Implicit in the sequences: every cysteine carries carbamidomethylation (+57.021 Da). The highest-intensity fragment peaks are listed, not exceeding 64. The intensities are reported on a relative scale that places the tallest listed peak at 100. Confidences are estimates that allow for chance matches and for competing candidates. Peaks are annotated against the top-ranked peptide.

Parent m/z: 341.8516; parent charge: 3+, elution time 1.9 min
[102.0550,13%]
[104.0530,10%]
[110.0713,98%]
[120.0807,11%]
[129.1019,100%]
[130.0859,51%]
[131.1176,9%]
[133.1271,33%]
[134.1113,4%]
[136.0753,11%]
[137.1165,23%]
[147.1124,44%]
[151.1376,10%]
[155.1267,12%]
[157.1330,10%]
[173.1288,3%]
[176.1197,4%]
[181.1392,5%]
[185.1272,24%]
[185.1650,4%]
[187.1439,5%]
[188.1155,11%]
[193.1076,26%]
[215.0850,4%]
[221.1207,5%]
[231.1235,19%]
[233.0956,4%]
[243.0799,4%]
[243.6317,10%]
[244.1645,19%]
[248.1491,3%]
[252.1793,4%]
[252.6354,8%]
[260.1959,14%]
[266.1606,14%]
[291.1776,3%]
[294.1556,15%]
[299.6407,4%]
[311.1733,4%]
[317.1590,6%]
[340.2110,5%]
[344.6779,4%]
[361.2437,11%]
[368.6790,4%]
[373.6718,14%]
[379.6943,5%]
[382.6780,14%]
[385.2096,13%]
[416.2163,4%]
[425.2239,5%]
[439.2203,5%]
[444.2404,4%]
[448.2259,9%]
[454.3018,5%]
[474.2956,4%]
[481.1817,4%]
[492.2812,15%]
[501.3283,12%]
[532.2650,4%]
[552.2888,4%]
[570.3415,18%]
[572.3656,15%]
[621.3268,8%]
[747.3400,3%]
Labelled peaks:
- y_1, 147.1124
- y_2, 260.1959
- y_3, 361.2437
- y_4, 492.2812
- y_5, 621.3268
- y_6²⁺, 379.6943
- b_2, 266.1606
- b_4, 532.2650
- b_6²⁺, 382.6780
- b_7²⁺, 439.2203
- y_1-H2O, 129.1019
- y_1-NH3, 130.0859
- b_2-H2O, 248.1491
- b_3-H2O, 385.2096
- b_3-H2O²⁺, 193.1076
- b_6-H2O²⁺, 373.6718
- internal MT-H2O, 215.0850
- internal MT, 233.0956
- imm. E, 102.0550
- imm. M, 104.0530
- imm. H, 110.0713
Assignment: HKHEMTLK
Confidence in the match: 99%
Monoisotopic mass: 1022.5331 Da; Precursor error: -0.2 ppm; Share of listed intensity explained: 55%; Measured neutral mass: 1022.533 Da; Order not shown by the fragments: H1-K2

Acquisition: Source organism: Homo sapiens. Experimental condition: extract: whole proteome; method: triplex SILAC (light/medium/heavy), basic reversed-phase fractionation, Q Exactive; silac mix: light lenalidomide 1 uM, medium lenalidomide 10 uM, heavy DMSO; fraction: 14. Proteins were proteolysed with trypsin. Precursor fragmentation: HCD.